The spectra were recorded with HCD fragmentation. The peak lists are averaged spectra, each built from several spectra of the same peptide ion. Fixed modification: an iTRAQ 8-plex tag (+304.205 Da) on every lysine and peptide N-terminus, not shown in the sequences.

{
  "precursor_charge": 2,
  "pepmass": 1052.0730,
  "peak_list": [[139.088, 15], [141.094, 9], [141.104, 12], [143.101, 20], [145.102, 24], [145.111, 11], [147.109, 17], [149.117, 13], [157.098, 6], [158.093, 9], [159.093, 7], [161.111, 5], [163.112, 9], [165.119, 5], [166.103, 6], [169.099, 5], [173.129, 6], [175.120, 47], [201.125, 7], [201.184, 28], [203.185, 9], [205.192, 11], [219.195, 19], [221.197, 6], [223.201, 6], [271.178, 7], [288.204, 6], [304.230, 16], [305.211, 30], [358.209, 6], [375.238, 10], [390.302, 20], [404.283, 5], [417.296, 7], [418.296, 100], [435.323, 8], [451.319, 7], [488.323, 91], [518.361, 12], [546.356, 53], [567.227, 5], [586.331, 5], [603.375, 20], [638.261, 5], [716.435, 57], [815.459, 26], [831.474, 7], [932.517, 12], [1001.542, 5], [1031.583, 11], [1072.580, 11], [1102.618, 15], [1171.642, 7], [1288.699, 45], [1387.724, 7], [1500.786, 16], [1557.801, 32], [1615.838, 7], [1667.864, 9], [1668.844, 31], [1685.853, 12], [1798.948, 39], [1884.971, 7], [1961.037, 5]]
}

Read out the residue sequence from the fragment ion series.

The precursor ion at m/z 1052.0730 carries charge 2+, so its neutral mass is 2102.131 Da.

y-ion ladder, read starting at the C-terminus, from H2O plus a proton (19.018):
y1 175.120: +156.102 = R
y2 288.204: +113.084 = L/I
y3 375.238: +87.034 = S
y4 488.323: +113.085 = L/I
y6 716.435: +228.112 = tentatively D + L/I, or E + V, or M + P, order unknown
y7 831.474: +115.039 = D
y8 932.517: +101.043 = T
y9 1031.583: +99.066 = V
y10 1102.618: +71.035 = A
y11 1288.699: +186.081 = W
y 1557.801: +269.102 = a stretch that the mass alone does not identify
y 1685.853: +128.052 = Q
Delta mass, final y ion to intact peptide (MH+): 417.29 = L/I with the terminal +304.21

The b-ion series, read from the N-terminus, with a start of 1.007 (one proton):
b1 418.296: +417.289 = L/I with the terminal +304.21
b2 546.356: +128.060 = Q
b3 603.375: +57.019 = G
b5 815.459: +212.084 = tentatively D + P, order unknown
b6 1001.542: +186.083 = W
b7 1072.580: +71.038 = A
b8 1171.642: +99.062 = V
b10 1387.724: +216.082 = tentatively C + L/I, or D + T, or E + S, order unknown
b12 1615.838: +228.114 = tentatively D + L/I, or E + V, order unknown

Reading, N- to C-terminus: LQG<gap 212.084>WAVTD<gap 228.114>LSLR (unresolved stretches are given as masses). Any L could be I.

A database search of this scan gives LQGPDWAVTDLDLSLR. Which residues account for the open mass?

The gap of 212.084 is PD, calculated 212.080.
The gap of 228.114 is LD, calculated 228.111.
The peptide's calculated mass is 2102.131 Da.

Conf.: firm
Peak labels: 175.120 is y1, 288.204 is y2, 375.238 is y3, 488.323 is y4, 716.435 is y6, 831.474 is y7, 932.517 is y8, 1031.583 is y9, 1102.618 is y10, 1288.699 is y11, 1557.801 is y14, 1685.853 is y15, 418.296 is b1, 546.356 is b2, 603.375 is b3, 815.459 is b5, 1001.542 is b6, 1072.580 is b7, 1171.642 is b8, 1387.724 is b10, 1615.838 is b12, 158.093 is y1-17, 271.178 is y2-17, 358.209 is y3-17, 1667.864 is y15-18, 1668.844 is y15-17, 1798.948 is b14-17, 390.302 is a1, 518.361 is a2, 173.129 is VT-28 internal, 201.125 is VT internal, 159.093 is Imm-W, 305.211 is cleaved tag